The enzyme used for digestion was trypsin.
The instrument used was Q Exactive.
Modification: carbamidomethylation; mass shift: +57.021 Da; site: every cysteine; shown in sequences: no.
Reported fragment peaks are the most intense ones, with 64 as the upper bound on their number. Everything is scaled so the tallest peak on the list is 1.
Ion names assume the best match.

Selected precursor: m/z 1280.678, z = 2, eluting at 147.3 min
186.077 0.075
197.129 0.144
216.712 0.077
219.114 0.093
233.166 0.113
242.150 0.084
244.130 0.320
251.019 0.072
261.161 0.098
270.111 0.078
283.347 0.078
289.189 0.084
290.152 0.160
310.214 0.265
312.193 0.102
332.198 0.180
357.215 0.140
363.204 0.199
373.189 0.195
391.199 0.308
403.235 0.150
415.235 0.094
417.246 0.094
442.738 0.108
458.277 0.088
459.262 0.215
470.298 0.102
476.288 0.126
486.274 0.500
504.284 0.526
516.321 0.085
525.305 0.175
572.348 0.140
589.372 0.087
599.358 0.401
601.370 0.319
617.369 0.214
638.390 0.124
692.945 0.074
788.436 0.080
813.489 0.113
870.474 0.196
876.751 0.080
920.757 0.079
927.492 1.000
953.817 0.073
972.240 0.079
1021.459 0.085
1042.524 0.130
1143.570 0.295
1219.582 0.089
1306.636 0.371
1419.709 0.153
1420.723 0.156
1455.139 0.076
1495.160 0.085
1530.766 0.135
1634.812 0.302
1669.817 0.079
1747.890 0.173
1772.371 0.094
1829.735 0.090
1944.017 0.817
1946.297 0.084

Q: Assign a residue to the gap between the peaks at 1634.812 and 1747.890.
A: Spacing 113.078 -> leucine or isoleucine (L/I), residue mass 113.084.

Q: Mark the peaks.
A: internal PV 197.129; internal AF 219.114; internal FL-CO 233.166; internal QI 242.150; b3 244.130; internal FL 261.161; internal DGP 270.111; y3 289.189; internal AAF 290.152; internal LPV 310.214; internal AFL 332.198; a4 363.204; b4-H2O 373.189; b4 391.199; internal AAFL 403.235; y4 417.246; a5 476.288; b5-H2O 486.274; b5 504.284; internal PVLSQ 525.305; a6 589.372; b6-H2O 599.358; y6 601.370; b6 617.369; internal PVLSQI 638.390; b8 813.489; y9 870.474; y10 927.492; y11 1042.524; y12 1143.570; y13 1306.636; y14 1419.709; y14 13C 1420.723; y16 1634.812; y17 1747.890; y19 1944.017

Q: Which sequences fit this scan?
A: TAAFLLPVLSQIYTDGPGDALQAAK (0.90)

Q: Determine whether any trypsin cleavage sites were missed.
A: No.